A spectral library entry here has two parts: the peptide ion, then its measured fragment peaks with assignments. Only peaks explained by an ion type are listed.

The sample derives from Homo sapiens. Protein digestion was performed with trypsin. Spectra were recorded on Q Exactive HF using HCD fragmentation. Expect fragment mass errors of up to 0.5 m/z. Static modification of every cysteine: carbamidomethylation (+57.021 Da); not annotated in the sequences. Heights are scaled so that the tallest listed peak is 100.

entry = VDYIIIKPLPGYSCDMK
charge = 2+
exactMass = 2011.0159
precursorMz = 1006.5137
       Peak m/z    norm. int. %           label
===============================================
         129.19              34         y(1)-18
         136.10              78      immonium Y
         147.12               9            y(1)
         215.13              22            b(2)
         378.12             100            b(3)
         379.24              16        b(3) M+1
         491.19              43            b(4)
         492.24              13        b(4) M+1
         553.25              12            y(4)
         604.21              10            b(5)
         640.11              16            y(5)
         957.31              87            y(8)
         958.34              46        y(8) M+1
        1167.47              27           y(10)
        1168.46              18       y(10) M+1
        1295.66              13           y(11)
END
Confidence in the match: very strong